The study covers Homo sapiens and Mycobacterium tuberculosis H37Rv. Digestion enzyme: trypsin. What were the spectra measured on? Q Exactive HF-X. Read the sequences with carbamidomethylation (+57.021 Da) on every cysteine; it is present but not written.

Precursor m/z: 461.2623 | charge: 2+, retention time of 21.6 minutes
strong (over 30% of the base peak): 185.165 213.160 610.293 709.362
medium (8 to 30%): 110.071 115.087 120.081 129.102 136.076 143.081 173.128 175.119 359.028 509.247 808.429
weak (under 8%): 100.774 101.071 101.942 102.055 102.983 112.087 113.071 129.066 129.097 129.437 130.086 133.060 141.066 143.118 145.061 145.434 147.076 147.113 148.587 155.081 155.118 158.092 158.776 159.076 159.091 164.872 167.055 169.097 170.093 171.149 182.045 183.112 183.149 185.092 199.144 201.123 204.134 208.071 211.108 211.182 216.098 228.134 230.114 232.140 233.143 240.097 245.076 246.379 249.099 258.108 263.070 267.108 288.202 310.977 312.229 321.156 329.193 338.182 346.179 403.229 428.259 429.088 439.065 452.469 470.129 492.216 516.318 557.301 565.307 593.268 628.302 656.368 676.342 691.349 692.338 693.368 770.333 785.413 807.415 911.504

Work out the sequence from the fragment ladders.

With a charge of 2+, the precursor at m/z 461.2623 amounts to 920.510 Da as a neutral molecule.

For the y series, read from the C-terminus and start from water plus a proton (19.018):
y1 175.119: +156.101 = R
y2 338.182: +163.063 = Y
y4 509.247: +171.065 = a gap consistent with G + N
y5 610.293: +101.046 = T
y6 709.362: +99.069 = V
y7 808.429: +99.067 = V
Subtract the last y ion from the whole peptide (MH+): 113.09 = L/I

The b ions, taken from the N-terminus, build up from a proton (1.007):
b2 213.160: +212.153 = a gap consistent with L/I + V
b3 312.229: +99.069 = V

So far the sequence reads LVVT[171.065]YR, with masses in place of the unread parts. Read L as L or I.

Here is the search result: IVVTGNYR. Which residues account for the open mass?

- GN: calculated 171.064, observed 171.065
Peptide mass: 920.508 Da (calculated).

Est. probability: 99%
What each peak is:
y6	709.362
a2	185.165
y5	610.293
b2	213.160
y1	175.119
y4	509.247
y7	808.429
immonium Y	136.076
internal VT-CO	173.128
internal VT	201.123
y6-H2O	691.349
y1-NH3	158.092
immonium R-NH3	112.087
internal TG-H2O	141.066
internal VV-CO	171.149
y2	338.182
b3	312.229
y2-NH3	321.156
y6-NH3	692.338
internal VV	199.144
y4-NH3	492.216
y6-H2O 2+	346.179
y5-NH3	593.268
internal VT-H2O	183.112
internal TG	159.076